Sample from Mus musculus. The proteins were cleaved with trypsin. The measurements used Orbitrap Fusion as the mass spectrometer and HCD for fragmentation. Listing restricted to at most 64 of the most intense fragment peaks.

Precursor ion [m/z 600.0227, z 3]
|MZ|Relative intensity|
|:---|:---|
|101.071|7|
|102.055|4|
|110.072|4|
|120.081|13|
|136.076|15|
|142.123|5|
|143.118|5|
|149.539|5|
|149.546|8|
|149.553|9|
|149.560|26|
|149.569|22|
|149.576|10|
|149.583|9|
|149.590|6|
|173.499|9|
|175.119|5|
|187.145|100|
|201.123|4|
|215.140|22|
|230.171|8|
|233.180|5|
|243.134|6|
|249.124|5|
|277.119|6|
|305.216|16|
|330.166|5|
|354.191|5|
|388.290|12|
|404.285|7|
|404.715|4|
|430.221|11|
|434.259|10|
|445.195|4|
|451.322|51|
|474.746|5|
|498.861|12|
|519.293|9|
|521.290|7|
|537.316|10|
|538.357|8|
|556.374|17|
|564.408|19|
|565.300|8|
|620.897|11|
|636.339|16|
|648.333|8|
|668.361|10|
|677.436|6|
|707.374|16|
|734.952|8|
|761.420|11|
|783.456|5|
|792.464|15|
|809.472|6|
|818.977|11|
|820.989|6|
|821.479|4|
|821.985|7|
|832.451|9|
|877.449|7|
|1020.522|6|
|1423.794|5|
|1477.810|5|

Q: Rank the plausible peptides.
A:
  TIDDLEDK(+304.21)LK(+304.21) - confident

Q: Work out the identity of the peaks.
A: 187.145 = a2, 451.322 = y1, 215.140 = b2, 564.408 = y2, 556.374 = y4++, 305.216 = cleaved tag, 792.464 = y8++, 498.861 = y3++, 620.897 = y5++, 734.952 = y7++, 677.436 = y6++, 783.456 = y8-H2O++, 330.166 = b3, 445.195 = b4, 102.055 = imm(E)

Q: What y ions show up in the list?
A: y1, y2, y3, y4, y5, y6, y7 and y8.

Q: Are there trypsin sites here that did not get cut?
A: The sequence shows 1: after K8.

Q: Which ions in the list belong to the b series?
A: b2, b3 and b4.

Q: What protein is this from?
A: Tropomyosin 3, related sequence 7 (Tpm3-rs7, D3Z2H9), residues 216 to 225 (not unique: other genes encoding it, 1).